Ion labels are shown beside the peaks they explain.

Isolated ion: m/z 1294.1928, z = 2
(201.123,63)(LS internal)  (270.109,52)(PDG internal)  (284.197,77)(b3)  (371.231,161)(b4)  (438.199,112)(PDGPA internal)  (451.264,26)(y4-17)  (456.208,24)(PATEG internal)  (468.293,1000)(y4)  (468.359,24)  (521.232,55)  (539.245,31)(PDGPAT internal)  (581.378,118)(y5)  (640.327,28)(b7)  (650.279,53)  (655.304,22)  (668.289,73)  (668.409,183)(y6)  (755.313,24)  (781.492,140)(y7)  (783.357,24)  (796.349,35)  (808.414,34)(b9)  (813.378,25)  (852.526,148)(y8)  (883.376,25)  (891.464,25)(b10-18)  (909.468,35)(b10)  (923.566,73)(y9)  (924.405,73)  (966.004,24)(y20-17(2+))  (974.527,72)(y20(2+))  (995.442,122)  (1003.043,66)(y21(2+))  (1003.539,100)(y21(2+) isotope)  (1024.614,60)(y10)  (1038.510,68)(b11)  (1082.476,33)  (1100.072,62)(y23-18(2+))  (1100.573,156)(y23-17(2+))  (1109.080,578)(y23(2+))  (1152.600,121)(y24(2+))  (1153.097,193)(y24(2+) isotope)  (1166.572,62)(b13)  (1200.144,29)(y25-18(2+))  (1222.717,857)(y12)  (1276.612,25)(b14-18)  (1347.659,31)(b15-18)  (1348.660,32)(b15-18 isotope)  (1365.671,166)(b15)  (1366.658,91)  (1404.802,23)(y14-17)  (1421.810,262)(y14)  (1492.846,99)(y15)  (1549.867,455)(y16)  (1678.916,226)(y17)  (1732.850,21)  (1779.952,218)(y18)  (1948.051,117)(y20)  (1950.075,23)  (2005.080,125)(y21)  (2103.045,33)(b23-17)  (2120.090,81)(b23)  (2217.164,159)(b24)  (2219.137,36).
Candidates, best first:
1) AVLSPDGPATEGAQAPTTAALSLPPVR: 99%
PTMs: none | Monoisotopic mass: 2586.3653 Da | Error: +2.2 ppm | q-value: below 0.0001 | Protein match: Pyrrolo-quinoline quinone (Pden_2426, A1B4R9) | Position in protein: 35-61 | Measured neutral mass: 2586.371 Da

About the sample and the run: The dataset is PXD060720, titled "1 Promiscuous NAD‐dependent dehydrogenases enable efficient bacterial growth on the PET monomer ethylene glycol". The analysed material came from Paracoccus denitrificans SD1. Sample conditions: material: cells. The protease used was trypsin. Peptides were fragmented with HCD and the spectra were recorded on Orbitrap Exploris 480.